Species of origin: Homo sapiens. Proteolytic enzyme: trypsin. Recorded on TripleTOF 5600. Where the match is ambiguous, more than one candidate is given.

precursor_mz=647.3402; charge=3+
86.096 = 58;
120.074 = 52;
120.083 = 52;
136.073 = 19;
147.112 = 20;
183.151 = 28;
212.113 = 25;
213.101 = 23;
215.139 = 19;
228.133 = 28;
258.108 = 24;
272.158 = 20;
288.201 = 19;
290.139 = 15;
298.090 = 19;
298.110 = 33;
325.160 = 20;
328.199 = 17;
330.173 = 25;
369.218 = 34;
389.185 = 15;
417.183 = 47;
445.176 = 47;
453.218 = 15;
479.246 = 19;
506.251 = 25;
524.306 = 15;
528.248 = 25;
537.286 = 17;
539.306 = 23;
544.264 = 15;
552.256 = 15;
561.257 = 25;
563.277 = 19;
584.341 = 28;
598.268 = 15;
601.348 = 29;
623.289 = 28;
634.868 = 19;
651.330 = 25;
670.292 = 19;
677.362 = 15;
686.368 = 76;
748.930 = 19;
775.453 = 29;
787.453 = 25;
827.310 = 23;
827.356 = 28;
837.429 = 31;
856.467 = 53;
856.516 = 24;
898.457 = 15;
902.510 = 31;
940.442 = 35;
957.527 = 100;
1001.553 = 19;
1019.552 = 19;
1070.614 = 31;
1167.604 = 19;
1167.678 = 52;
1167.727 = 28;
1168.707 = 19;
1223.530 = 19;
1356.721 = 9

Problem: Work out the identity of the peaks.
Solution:
- 86.10: L/I immonium
- 120.08: F immonium
- 288.20: y2
- 445.18: b4
- 539.31: y5
- 584.34: y11^2
- 634.87: y12^2
- 686.37: y6
- 856.47: y8
- 957.53: y9
- 1070.61: y10
- 1167.68: y11

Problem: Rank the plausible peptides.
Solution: [-17.0265]-QADFVQTPITGIFGGHIR
Estimated confidence: confident, 99%

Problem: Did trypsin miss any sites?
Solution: Missed cleavages: none.

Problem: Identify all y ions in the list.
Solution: y2, y5, y6, y8, y9, y10, y11 and y12.